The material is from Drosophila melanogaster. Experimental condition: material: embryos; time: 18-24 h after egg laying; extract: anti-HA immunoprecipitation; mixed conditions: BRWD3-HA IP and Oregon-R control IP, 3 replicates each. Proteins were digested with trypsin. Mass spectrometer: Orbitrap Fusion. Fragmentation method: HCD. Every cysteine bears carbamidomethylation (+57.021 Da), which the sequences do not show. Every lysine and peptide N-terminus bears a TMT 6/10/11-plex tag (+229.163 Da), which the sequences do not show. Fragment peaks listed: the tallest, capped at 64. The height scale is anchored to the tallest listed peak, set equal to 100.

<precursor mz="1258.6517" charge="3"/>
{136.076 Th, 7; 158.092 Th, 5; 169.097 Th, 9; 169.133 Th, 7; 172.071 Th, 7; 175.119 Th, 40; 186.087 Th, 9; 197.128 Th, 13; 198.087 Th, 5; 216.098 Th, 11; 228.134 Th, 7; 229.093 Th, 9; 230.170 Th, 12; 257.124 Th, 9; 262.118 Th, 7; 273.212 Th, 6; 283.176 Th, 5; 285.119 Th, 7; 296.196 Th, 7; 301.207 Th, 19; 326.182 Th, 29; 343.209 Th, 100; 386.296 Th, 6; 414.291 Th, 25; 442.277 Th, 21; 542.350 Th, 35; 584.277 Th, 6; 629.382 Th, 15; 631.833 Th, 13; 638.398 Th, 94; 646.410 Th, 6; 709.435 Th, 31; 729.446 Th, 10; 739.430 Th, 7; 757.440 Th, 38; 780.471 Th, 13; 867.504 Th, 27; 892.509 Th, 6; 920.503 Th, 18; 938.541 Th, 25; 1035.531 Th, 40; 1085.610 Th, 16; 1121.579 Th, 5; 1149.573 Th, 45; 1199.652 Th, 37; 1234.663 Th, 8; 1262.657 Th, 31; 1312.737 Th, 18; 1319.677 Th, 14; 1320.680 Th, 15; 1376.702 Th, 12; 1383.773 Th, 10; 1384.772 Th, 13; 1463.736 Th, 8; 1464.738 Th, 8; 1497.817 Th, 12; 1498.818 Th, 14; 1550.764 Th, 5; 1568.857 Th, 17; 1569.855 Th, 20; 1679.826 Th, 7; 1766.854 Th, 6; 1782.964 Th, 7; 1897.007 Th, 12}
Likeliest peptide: AIQSQYDNLGGSSQSINGGVANAINFASAAPVVPAR
Chance of being right: 0.99
Modified residues: only the fixed ones; Chemical formula: C160[13C]4H262N47[15N]O54; Intensity explained: 94%; Cleavages seen: 27 of 35; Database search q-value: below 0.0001
Annotation:
imm. Y	136.076
y(1)-NH3	158.092
int AP	169.097
int PV-CO	169.133
int NG	172.071
y(1)	175.119
int AN	186.087
int PV	197.128
int QS-H2O	198.087
int QS	216.098
int NL	228.134
int NGG	229.093
cleaved tag	230.170
int ANA	257.124
int NF	262.118
a(1)	273.212
int PVV	296.196
b(1)	301.207
y(3)-NH3	326.182
y(3)	343.209
a(2)	386.296
b(2)	414.291
y(4)	442.277
b(3)	542.350
b(4)	629.382
y(6)	638.398
y(7)	709.435
a(5)	729.446
b(5)-H2O	739.430
b(5)	757.440
y(8)	780.471
y(9)	867.504
a(6)	892.509
b(6)	920.503
y(10)	938.541
b(7)	1035.531
y(11)	1085.610
a(8)	1121.579
b(8)	1149.573
y(12)	1199.652
a(9)	1234.663
b(9)	1262.657
y(13)	1312.737
b(10)	1319.677
b(10) isotope	1320.680
b(11)	1376.702
y(14)	1383.773
y(14) isotope	1384.772
b(12)	1463.736
b(12) isotope	1464.738
y(15)	1497.817
y(15) isotope	1498.818
b(13)	1550.764
y(16)	1568.857
y(16) isotope	1569.855